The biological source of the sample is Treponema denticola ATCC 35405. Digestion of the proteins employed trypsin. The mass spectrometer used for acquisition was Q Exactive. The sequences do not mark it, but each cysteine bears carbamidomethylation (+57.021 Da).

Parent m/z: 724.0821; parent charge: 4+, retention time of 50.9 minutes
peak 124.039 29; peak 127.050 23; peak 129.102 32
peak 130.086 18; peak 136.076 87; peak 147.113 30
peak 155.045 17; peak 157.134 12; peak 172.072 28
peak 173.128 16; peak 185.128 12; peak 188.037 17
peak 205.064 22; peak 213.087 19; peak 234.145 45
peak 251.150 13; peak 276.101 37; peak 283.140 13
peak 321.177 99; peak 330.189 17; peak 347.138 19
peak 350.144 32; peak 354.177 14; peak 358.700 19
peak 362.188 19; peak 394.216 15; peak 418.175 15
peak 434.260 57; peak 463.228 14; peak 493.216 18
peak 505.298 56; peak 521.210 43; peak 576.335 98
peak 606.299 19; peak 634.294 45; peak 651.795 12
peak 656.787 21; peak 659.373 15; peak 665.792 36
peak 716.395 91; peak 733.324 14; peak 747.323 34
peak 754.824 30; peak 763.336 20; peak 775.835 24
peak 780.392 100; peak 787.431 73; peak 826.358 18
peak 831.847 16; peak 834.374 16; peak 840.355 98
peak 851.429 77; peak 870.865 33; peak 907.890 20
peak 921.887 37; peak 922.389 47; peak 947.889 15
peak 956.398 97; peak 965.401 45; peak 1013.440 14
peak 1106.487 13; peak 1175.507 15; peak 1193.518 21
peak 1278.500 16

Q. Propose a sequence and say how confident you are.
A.
1. GNPDHIEASNASHYGEYSIAGM(+15.99)AALSSK (confidence 0.99)

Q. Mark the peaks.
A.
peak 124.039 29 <unknown>; peak 127.050 23 <unknown>; peak 129.102 32 <y1-H2O>
peak 130.086 18 <y1-NH3>; peak 136.076 87 <imm. Y>; peak 147.113 30 <y1>
peak 155.045 17 <b2-NH3>; peak 157.134 12 <int IA-CO>; peak 172.072 28 <b2>
peak 173.128 16 <unknown>; peak 185.128 12 <int IA>; peak 188.037 17 <unknown>
peak 205.064 22 <int GM(+15.99)>; peak 213.087 19 <int PD>; peak 234.145 45 <y2>
peak 251.150 13 <int HI>; peak 276.101 37 <int AGM(+15.99)>; peak 283.140 13 <unknown>
peak 321.177 99 <y3>; peak 330.189 17 <y7-CH4SO^2>; peak 347.138 19 <int AGM(+15.99)A>
peak 350.144 32 <int PDH>; peak 354.177 14 <unknown>; peak 358.700 19 <unknown>
peak 362.188 19 <y7^2>; peak 394.216 15 <unknown>; peak 418.175 15 <unknown>
peak 434.260 57 <y4>; peak 463.228 14 <int PDHI>; peak 493.216 18 <a5>
peak 505.298 56 <y5>; peak 521.210 43 <b5>; peak 576.335 98 <y6>
peak 606.299 19 <a6>; peak 634.294 45 <b6>; peak 651.795 12 <unknown>
peak 656.787 21 <b13-H2O^2>; peak 659.373 15 <y7-CH4SO>; peak 665.792 36 <b13^2>
peak 716.395 91 <y8-CH4SO>; peak 733.324 14 <unknown>; peak 747.323 34 <b14^2>
peak 754.824 30 <unknown>; peak 763.336 20 <b7>; peak 775.835 24 <b15^2>
peak 780.392 100 <y8>; peak 787.431 73 <y9-CH4SO>; peak 826.358 18 <unknown>
peak 831.847 16 <b16-NH3^2>; peak 834.374 16 <b8>; peak 840.355 98 <b16^2>
peak 851.429 77 <y9>; peak 870.865 33 <unknown>; peak 907.890 20 <unknown>
peak 921.887 37 <b17^2>; peak 922.389 47 <b17^2 iso1>; peak 947.889 15 <unknown>
peak 956.398 97 <b18-H2O^2>; peak 965.401 45 <b18^2>; peak 1013.440 14 <b19-NH3^2>
peak 1106.487 13 <b11>; peak 1175.507 15 <b12-H2O>; peak 1193.518 21 <b12>
peak 1278.500 16 <unknown>

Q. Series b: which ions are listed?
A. b2, b5, b6, b7, b8, b11, b12, b13, b14, b15, b16, b17 and b18.

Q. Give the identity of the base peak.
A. The peak at m/z 780.392 is the ion y8, which here means the last 8 residues (GMAALSSK), charge 1+.